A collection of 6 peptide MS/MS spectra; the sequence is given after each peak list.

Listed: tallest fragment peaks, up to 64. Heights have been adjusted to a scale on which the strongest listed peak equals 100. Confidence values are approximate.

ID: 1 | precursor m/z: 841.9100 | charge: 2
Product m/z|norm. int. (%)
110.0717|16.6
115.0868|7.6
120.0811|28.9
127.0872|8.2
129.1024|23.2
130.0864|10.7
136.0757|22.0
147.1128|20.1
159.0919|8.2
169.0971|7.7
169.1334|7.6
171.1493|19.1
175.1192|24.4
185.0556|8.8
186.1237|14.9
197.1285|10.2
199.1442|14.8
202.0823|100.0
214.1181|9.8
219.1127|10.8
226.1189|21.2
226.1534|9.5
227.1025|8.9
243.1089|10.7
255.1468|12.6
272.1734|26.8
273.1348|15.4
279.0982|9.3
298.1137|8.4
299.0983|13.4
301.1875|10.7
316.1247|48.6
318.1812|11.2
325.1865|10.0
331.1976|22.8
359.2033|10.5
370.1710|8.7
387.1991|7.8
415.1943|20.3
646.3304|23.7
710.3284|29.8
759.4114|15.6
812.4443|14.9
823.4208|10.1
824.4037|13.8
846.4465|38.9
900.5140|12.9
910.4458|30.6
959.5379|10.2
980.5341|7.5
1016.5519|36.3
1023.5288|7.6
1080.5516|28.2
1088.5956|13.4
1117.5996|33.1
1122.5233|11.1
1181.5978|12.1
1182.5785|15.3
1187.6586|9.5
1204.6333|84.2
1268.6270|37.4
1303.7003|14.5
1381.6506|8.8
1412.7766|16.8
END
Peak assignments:
y1 +R: 175.1192
y2 +P: 272.1734
y3 +S: 359.2033
y6 +GFM[Oxidation]: 710.3284
y7 +L: 823.4208
y8 +S: 910.4458
y9 +L: 1023.5288
y10 +G: 1080.5516
y11 +T: 1181.5978
y12 +S: 1268.6270
b2 +NS: 202.0823
b3 +N: 316.1247
b4 +V: 415.1943
y2-NH3: 255.1468
y6-CH4SO: 646.3304
y7-CH4SO: 759.4114
y8-CH4SO: 846.4465
y10-CH4SO: 1016.5519
y11-CH4SO: 1117.5996
y12-CH4SO: 1204.6333
y13-CH4SO: 1303.7003
b2-NH3: 185.0556
b3-H2O: 298.1137
b3-NH3: 299.0983
a4: 387.1991
internal-LGF: 318.1812
immonium F: 120.0811
Candidate: NSNVSTGLSLGFM[Oxidation]SPR (confidence 0.99)
Theoretical neutral mass: 1681.8094 Da; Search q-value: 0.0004; Organism: Spodoptera frugiperda

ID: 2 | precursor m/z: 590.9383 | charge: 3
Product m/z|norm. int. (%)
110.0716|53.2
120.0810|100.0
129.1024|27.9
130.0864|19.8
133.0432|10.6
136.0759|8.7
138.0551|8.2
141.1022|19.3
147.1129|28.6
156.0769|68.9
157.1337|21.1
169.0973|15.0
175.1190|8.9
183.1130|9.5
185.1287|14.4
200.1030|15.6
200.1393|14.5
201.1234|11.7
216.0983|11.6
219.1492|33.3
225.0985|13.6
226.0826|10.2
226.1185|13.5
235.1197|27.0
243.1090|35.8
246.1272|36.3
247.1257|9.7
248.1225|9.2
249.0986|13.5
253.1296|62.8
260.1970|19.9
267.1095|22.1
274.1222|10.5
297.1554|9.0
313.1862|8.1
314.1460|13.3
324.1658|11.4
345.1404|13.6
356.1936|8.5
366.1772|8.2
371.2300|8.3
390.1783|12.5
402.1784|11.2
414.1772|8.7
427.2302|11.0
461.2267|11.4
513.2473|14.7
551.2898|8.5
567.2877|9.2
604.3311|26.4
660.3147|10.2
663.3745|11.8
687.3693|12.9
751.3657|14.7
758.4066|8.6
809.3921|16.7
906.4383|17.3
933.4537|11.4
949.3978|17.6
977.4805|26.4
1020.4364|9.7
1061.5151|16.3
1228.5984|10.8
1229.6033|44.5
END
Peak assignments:
y1 +K: 147.1129
y2 +L: 260.1970
y5 +SQE: 604.3311
y6 +M[Oxidation]: 751.3657
b4: 513.2473
b5 +F: 660.3147
b8 +SSD: 949.3978
b9 +A: 1020.4364
y1-H2O: 129.1024
y1-NH3: 130.0864
y3-H2O: 371.2300
y6-CH4SO: 687.3693
y7-CH4SO: 758.4066
b4-H2O++: 248.1225
a2: 219.1492
internal-SQE: 345.1404
internal-VEH: 366.1772
internal-EHF: 414.1772
immonium H: 110.0716
immonium F: 120.0810
Candidate: FVEHFSSDAM[Oxidation]SQELK (confidence 0.99)
Theoretical neutral mass: 1769.7931 Da; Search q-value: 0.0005

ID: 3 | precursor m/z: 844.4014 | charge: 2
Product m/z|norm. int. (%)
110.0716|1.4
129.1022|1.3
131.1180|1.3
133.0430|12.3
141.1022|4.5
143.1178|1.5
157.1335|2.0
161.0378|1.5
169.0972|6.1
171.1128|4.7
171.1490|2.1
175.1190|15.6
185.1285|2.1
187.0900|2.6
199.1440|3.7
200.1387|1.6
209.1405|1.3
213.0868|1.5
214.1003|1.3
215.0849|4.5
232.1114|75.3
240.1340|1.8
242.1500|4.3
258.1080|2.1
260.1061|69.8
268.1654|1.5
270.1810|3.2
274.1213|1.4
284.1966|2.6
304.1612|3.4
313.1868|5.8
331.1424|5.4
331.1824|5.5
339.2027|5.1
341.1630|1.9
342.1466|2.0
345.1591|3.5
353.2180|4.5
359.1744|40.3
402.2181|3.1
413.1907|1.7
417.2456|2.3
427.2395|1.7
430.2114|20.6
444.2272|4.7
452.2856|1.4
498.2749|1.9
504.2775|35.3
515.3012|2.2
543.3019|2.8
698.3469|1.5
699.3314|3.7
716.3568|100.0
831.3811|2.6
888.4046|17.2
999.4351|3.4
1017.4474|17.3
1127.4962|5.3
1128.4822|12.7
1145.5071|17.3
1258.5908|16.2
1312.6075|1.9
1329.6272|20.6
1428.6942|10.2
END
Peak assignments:
y1 +R: 175.1190
y2 +E: 304.1612
y3 +L: 417.2456
y4 +S: 504.2775
y6 +PD: 716.3568
y7 +D: 831.3811
y8 +G: 888.4046
y9 +E: 1017.4474
y10 +Q: 1145.5071
y11 +L: 1258.5908
y12 +A: 1329.6272
y13 +V: 1428.6942
b2 +C[Carbamidomethyl]V: 260.1061
b3 +V: 359.1744
b4 +A: 430.2114
y6-H2O: 698.3469
y6-NH3: 699.3314
y9-H2O: 999.4351
y10-H2O: 1127.4962
y10-NH3: 1128.4822
y12-NH3: 1312.6075
b3-H2O: 341.1630
a1: 133.0430
a2: 232.1114
a3: 331.1824
a4: 402.2181
internal-VA-CO: 143.1178
internal-AL-CO: 157.1335
internal-VA: 171.1128
internal-VV-CO: 171.1490
internal-AL: 185.1285
internal-VV: 199.1440
internal-DP: 213.0868
internal-LQ: 242.1500
internal-QE: 258.1080
internal-VVA: 270.1810
internal-VAL: 284.1966
internal-ALQ: 313.1868
Candidate: C[Carbamidomethyl]VVALQEGDPDSLER (confidence 0.99)
Theoretical neutral mass: 1686.7883 Da; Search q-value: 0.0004

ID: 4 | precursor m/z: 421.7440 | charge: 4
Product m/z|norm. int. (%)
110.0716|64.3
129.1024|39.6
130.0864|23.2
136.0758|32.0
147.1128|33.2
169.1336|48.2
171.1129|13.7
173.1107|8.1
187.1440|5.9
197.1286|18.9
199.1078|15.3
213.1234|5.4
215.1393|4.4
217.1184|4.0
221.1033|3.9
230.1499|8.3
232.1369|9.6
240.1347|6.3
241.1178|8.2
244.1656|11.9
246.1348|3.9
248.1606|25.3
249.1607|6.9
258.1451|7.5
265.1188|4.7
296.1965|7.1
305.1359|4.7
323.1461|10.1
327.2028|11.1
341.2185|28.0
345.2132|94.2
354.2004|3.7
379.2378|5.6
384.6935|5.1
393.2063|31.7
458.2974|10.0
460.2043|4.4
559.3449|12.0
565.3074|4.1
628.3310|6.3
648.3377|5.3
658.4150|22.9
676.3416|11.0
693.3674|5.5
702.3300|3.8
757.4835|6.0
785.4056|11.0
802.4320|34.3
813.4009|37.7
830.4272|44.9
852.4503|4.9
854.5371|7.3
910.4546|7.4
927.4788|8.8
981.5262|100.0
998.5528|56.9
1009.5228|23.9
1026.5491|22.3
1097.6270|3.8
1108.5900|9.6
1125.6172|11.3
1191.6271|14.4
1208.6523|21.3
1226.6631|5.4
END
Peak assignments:
y1 +K: 147.1128
y2 +T: 248.1606
y3 +P: 345.2132
y3++: 173.1107
y4 +L: 458.2974
y5 +T: 559.3449
y6 +V: 658.4150
y7 +V: 757.4835
y8 +P: 854.5371
b2 +KE: 258.1451
b5 +IHG: 565.3074
b6 +Q: 693.3674
b7 +H: 830.4272
b8 +P: 927.4788
b9 +V: 1026.5491
b10 +V: 1125.6172
b11 +T: 1226.6631
y1-H2O: 129.1024
y1-NH3: 130.0864
y3-H2O: 327.2028
b2-H2O: 240.1347
b2-NH3: 241.1178
b3-NH3: 354.2004
b4-NH3++: 246.1348
b6-NH3: 676.3416
b7-NH3: 813.4009
b8-NH3: 910.4546
b9-NH3: 1009.5228
b10-NH3: 1108.5900
b11-H2O: 1208.6523
a2: 230.1499
a7: 802.4320
a9: 998.5528
a10: 1097.6270
internal-PV-CO: 169.1336
internal-PT-CO: 171.1129
internal-TL-CO: 187.1440
internal-PV: 197.1286
internal-PT: 199.1078
internal-TL: 215.1393
internal-PVV: 296.1965
internal-HGQ: 323.1461
internal-HGQH: 460.2043
immonium H: 110.0716
Candidate: KEIHGQHPVVTLPTK (confidence 0.99)
Theoretical neutral mass: 1682.9468 Da; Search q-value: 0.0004

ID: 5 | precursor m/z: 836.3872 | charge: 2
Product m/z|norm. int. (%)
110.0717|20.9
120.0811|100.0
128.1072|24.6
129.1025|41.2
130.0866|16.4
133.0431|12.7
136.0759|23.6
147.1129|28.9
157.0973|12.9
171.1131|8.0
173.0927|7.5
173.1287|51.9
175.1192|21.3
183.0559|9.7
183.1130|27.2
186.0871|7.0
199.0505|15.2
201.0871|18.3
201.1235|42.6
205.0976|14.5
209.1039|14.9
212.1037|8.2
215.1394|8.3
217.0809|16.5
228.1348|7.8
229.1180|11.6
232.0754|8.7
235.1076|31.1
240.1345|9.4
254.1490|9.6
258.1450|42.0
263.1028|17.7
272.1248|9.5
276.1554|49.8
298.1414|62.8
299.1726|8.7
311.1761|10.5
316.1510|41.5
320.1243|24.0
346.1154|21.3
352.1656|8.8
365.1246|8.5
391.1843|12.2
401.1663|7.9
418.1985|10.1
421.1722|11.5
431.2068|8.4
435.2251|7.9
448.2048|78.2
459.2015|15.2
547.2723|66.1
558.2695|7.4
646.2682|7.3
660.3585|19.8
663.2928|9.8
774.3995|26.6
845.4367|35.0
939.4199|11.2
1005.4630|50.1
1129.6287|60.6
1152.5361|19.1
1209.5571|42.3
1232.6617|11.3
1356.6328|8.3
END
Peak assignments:
y1 +K: 147.1129
y2 +E: 276.1554
y3 +D: 391.1843
y4 +G: 448.2048
y5 +V: 547.2723
y6 +I: 660.3585
y7 +N: 774.3995
y8 +A: 845.4367
y9 +C[Carbamidomethyl]: 1005.4630
y10 +F: 1152.5361
y11 +G: 1209.5571
y12 +F: 1356.6328
b2 +VT: 201.1235
b3 +D: 316.1510
y1-H2O: 129.1025
y1-NH3: 130.0866
y2-H2O: 258.1450
b2-H2O: 183.1130
b3-H2O: 298.1414
a2: 173.1287
internal-VG: 157.0973
internal-AN: 186.0871
internal-FG: 205.0976
internal-TD: 217.0809
internal-NI: 228.1348
internal-C[Carbamidomethyl]A: 232.0754
internal-DF-CO: 235.1076
internal-DF: 263.1028
internal-VGD: 272.1248
internal-ANI: 299.1726
internal-DFG: 320.1243
internal-C[Carbamidomethyl]AN: 346.1154
internal-FGF: 352.1656
internal-VGDE: 401.1663
internal-TDFG: 421.1722
internal-C[Carbamidomethyl]ANI: 459.2015
immonium F: 120.0811
immonium C(cam): 133.0431
Candidate: VTDFGFC[Carbamidomethyl]ANIVGDEK (confidence 0.99)
Theoretical neutral mass: 1670.7610 Da; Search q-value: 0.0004; Organism: Spodoptera frugiperda

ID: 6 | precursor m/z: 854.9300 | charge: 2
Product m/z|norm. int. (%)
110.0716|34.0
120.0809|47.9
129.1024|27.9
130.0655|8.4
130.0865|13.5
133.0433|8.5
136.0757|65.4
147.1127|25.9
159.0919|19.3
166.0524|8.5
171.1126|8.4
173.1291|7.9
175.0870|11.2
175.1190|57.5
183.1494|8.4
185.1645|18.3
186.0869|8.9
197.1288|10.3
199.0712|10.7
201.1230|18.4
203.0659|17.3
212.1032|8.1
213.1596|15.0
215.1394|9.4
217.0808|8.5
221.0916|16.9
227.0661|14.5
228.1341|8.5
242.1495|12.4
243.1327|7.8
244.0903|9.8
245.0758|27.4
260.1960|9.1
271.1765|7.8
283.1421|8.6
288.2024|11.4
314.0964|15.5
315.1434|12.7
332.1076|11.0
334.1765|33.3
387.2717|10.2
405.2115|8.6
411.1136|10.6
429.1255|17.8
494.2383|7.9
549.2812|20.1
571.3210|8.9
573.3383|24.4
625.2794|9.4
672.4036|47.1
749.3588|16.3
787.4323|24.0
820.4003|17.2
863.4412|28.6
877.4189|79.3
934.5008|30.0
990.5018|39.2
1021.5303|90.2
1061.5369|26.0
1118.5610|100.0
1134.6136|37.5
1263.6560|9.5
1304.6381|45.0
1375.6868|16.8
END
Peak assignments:
y1 +R: 175.1190
y2 +L: 288.2024
y4 +TC[Carbamidomethyl]: 549.2812
y6 +AE: 749.3588
y7 +A: 820.4003
y8 +G: 877.4189
y9 +L: 990.5018
y10 +A: 1061.5369
y11 +G: 1118.5610
y12 +W: 1304.6381
y13 +A: 1375.6868
b2 +YG: 221.0916
b3 +I: 334.1765
b4 +A: 405.2115
y2-NH3: 271.1765
internal-GI: 171.1126
internal-GIA: 242.1495
internal-AWG: 315.1434
immonium C(cam): 133.0433
immonium Y: 136.0757
immonium W: 159.0919
Candidate: YGIAWGALGAAETC[Carbamidomethyl]LR (confidence 0.99)
Theoretical neutral mass: 1707.8403 Da; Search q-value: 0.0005

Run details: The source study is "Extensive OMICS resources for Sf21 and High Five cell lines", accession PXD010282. The study covers Spodoptera frugiperda and Trichoplusia ni. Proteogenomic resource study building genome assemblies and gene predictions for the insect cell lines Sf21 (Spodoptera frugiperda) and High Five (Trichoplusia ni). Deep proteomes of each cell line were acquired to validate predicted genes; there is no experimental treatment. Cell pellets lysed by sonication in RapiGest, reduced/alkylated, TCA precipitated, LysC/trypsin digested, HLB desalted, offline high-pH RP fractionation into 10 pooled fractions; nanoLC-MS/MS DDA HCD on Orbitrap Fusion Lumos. The enzyme used for digestion was trypsin. Fragment peaks have been charge-reduced to 1+ wherever their charge could be determined.